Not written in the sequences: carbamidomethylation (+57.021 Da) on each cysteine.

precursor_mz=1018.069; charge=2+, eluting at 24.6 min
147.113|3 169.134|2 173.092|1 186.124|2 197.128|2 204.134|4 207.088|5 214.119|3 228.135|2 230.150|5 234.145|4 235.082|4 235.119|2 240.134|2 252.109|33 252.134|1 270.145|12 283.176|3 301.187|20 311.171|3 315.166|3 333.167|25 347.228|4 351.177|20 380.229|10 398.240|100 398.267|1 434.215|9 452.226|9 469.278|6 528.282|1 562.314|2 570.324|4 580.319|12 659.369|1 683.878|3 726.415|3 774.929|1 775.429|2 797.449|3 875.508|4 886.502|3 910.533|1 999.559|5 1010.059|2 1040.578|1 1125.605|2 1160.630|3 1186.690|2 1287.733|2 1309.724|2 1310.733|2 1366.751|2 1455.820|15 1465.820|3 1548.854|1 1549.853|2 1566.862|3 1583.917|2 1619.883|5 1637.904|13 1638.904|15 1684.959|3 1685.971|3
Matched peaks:
ion	m/z
y1 +K	147.113
y2 +G	204.134
y3 +P	301.187
y4 +P	398.240
y5 +A	469.278
y6 +T	570.324
y8 +GV	726.415
y9 +A	797.449
y10 +I	910.533
y12 +SY	1160.630
y15 +PVV	1455.820
y16 +K	1583.917
y17 +T	1684.959
b2 +HN	252.109
b3 +V	351.177
b4 +T	452.226
b5 +K	580.319
b8 +PVV	875.508
b10 +SY	1125.605
b12 +IA	1309.724
b13 +G	1366.751
b13 2+	683.878
b14 +V	1465.820
b15 +T	1566.862
b16 +A	1637.904
y2-H2O	186.124
y3-H2O	283.176
y4-H2O	380.229
b2-NH3	235.082
b3-H2O	333.167
b4-H2O	434.215
b5-H2O	562.314
b15-H2O	1548.854
b15-H2O 2+	774.929
b15-NH3 2+	775.429
b16-H2O	1619.883
internal PV-CO	169.134
internal TA	173.092
internal PV	197.128
internal NV	214.119
internal AGV	228.135
internal TK	230.150
internal PPG	252.134
internal TAP	270.145
internal NVT	315.166
b12 13C	1310.733
b15-H2O 13C	1549.853
b16 13C	1638.904
y17 13C	1685.971
Interpretation: HNVTKPVVSYIAGVTAPPGK
Probability: 99%
PTMs: none | Formula: C93H151N25O26 | Monoisotopic mass: 2034.1262 Da | Explained intensity: 91% | Backbone bonds with an ion: 15 of 19 | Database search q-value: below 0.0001 | From protein: Succinate--CoA ligase [ADP-forming] subunit alpha (sucD, B6EHV7) | Location: 224-243 | Organism: Aliivibrio salmonicida | Precursor neutral mass: 2034.123 Da

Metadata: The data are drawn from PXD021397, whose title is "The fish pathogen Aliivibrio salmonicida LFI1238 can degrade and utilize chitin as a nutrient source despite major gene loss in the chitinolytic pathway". organism=Aliivibrio salmonicida LFI1238. The study tests whether the fish pathogen Aliivibrio salmonicida LFI1238 can degrade and use chitin despite gene decay in its chitinolytic pathway. Proteomics was done on cultures grown on beta-chitin as the sole carbon source, split into supernatant, cell pellet and substrate-bound fractions, to detect the chitinase and lytic polysaccharide monooxygenases. The sample: strain: LFI1238; medium: minimal medium with 1% beta-chitin as sole carbon source; time: mid-exponential phase. The enzyme used for digestion was trypsin. Precursors were fragmented using HCD; instrument: Q Exactive.